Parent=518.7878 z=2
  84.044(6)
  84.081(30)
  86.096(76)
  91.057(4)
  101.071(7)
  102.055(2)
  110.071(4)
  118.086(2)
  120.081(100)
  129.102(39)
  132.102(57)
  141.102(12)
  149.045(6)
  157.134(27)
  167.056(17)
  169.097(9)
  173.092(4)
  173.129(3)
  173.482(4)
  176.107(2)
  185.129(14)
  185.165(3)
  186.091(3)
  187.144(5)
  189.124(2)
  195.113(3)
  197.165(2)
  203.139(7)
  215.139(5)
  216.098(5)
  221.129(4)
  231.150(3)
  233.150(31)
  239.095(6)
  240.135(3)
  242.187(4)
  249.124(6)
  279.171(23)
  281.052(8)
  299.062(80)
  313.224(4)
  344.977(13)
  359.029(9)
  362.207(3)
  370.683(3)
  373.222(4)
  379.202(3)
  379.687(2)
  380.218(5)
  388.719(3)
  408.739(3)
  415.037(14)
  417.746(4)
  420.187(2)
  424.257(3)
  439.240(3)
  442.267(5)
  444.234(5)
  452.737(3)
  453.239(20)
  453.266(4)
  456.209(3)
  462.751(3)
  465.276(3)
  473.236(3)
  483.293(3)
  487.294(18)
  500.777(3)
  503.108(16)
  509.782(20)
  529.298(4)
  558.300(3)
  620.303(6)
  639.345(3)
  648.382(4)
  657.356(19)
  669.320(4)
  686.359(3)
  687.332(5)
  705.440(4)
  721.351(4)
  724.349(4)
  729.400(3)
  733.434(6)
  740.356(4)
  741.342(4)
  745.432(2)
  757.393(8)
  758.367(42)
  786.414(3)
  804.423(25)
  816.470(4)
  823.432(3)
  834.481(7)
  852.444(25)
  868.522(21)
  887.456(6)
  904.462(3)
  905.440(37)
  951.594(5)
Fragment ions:
Imm-E-H2O	84.044
Imm-K-NH3	84.081
Imm-L/I	86.096
Imm-Q	101.071
Imm-E	102.055
Imm-F	120.081
y1	132.102
a2	157.134
b2	185.129
y2-H2O	215.139
SQ internal	216.098
FT-CO internal	221.129
y2	233.150
LK internal	242.187
FT internal	249.124
b3	313.224
y3-H2O	362.207
y3	380.218
b4-H2O	424.257
b4	442.267
b8-H2O²⁺	444.234
b8²⁺	453.239
KESQ internal	473.236
precursor-H2O²⁺	509.782
b5	529.298
b6-H2O	639.345
b6	657.356
y6	724.349
b7-H2O	786.414
b7	804.423
y7	852.444
b8-H2O	887.456
Sequence: ALKESQFTL (firm)
PTMs: none
Elemental formula: C47H77N11O15
Matched intensity: 49%
Backbone bonds with an ion: 7 of 8
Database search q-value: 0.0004
Protein: General transcription factor IIH subunit 3 (GTF2H3, Q13889)
Location: 26-34
Measured neutral mass: 1035.561 Da
Stretches of unproven order: A1-L2

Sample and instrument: Species of origin: Homo sapiens. Protease treatment was omitted before the peptides were measured. The instrument was Orbitrap Fusion, and the fragmentation method was HCD.